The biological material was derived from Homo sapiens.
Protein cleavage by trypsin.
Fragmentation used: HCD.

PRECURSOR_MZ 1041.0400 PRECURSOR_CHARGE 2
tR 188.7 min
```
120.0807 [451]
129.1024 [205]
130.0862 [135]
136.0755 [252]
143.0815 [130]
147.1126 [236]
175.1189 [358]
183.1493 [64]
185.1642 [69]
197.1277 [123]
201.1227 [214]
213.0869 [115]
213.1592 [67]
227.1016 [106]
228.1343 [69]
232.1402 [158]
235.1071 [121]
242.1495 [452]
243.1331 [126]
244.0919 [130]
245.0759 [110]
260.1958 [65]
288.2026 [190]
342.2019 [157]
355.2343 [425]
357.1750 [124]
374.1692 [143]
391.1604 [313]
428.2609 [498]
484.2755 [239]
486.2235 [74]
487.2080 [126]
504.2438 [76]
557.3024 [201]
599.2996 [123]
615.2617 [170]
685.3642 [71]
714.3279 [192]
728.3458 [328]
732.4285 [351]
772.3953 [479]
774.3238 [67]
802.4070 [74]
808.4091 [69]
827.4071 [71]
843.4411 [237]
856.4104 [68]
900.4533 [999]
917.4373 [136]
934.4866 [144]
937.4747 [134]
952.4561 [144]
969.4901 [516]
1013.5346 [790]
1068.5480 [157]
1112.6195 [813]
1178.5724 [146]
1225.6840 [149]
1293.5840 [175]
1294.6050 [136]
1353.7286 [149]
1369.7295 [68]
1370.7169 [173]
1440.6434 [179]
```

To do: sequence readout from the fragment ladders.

Precursor m/z = 1041.0400, charge = 2+, neutral mass = 2080.065 Da.

From the C-terminus, the y series, with water plus one proton (19.018) as its origin:
y1 175.1189: +156.1011 = R
y2 232.1402: +57.0213 = G
y4 428.2609: +196.1207 = tentatively P + V, order unknown
y5 557.3024: +129.0415 = E
y6 685.3642: +128.0618 = Q
y7 772.3953: +87.0311 = S
y8 843.4411: +71.0458 = A
y9 900.4533: +57.0122 = G
y10 1013.5346: +113.0813 = L/I
y12 1225.6840: +212.1494 = tentatively L/I + V, order unknown
The whole peptide (MH+) lies 855.39 above the last y ion, matching a gap of unknown composition

b ladder as read from the N-terminus, with a proton (1.007) as the base:
b? 143.0815: +142.0742 = a gap consistent with A + A
b? 242.1495: +99.0680 = V
b? 355.2343: +113.0848 = L/I
b? 484.2755: +129.0412 = E
b? 599.2996: +115.0241 = D
b? 728.3458: +129.0462 = E
b? 856.4104: +128.0646 = Q
b? 969.4901: +113.0797 = L/I
b? 1068.5480: +99.0579 = V

Combined: (142.0742 Da)VLEDEQLVLGASQE(196.1207 Da)GR. These steps give only the mass of each gap. Read L as L or I.

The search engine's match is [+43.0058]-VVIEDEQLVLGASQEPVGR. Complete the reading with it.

Gap 142.0742 -> [+43.0058]-V (142.074)
Gap 196.1207 -> PV (196.121)
Total: 2080.080 Da calculated, 2080.065 Da from the precursor.

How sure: almost certain
Labelled peaks:
175.1189: y1
232.1402: y2
428.2609: y4
557.3024: y5
685.3642: y6
772.3953: y7
843.4411: y8
900.4533: y9
1013.5346: y10
1225.6840: y12
143.0815: b1
242.1495: b2
355.2343: b3
484.2755: b4
599.2996: b5
728.3458: b6
856.4104: b7
969.4901: b8
1068.5480: b9
952.4561: b8-NH3
185.1642: int(VI-CO)
197.1277: int(PV)
213.1592: int(VI)
227.1016: int(EP)
243.1331: int(IE)
245.0759: int(ED)
342.2019: int(VIE)